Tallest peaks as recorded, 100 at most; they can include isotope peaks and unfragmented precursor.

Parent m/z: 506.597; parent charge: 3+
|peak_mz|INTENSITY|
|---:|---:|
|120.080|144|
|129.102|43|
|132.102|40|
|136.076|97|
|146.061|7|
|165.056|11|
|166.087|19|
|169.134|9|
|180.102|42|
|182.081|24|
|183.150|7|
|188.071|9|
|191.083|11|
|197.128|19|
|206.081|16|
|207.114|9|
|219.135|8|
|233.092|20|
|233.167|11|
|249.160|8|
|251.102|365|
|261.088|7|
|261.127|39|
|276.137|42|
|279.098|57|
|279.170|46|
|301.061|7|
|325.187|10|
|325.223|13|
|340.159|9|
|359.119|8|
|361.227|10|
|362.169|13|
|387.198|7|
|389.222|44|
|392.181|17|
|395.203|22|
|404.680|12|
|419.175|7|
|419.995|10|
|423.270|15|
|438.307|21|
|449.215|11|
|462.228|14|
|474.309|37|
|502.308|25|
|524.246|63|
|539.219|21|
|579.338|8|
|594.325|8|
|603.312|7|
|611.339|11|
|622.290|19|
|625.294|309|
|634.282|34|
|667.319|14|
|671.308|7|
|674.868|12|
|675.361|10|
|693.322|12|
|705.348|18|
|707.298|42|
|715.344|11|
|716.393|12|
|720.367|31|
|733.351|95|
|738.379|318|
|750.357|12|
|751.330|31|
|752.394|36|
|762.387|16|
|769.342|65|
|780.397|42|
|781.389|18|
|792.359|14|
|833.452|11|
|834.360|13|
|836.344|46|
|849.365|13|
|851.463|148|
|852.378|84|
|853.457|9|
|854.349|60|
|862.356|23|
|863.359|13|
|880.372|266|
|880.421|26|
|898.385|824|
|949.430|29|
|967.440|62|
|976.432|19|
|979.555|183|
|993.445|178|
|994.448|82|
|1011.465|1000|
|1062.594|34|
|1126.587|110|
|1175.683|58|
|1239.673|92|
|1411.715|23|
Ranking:
#1 DYLM[+15.9949]KILTERGY, 0.99
Molecular formula: C68H108N16O21S
Theoretical neutral mass: 1516.7596 Da
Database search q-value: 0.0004
Interpreted peaks: Y immonium 136.076, y1 182.081, a2 251.102, b2-H2O 261.088, b2 279.098, internal-TER 387.198, internal-LM[+15.9949]K 389.222, b3 392.181, y3 395.203, internal-LM[+15.9949]KI 502.308, y4 524.246, b4 539.219, b5-CH4SO 603.312, y10-H2O^2 611.339, y5 625.294, b6-CH4SO 716.393, y6-H2O 720.367, y6 738.379, b6-H2O 762.387, b6 780.397, y7-H2O 833.452, y7 851.463, y8 979.555, y9-CH4SO 1062.594, y9 1126.587, y10-CH4SO 1175.683, y10 1239.673

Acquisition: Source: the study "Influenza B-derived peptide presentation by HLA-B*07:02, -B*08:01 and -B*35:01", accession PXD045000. The biological source of the sample is Homo sapiens. Experimental condition: strain: C1R.B*35:01; material: B-lymphoblastoid cells; genotype: transfected with HLA-B*35:01; treatment: uninfected; extract: HLA class I peptides immunopurified with W6/32 antibody; fraction: pool 9. No protease step here; the peptides were measured undigested. For these measurements the instrument was Q Exactive.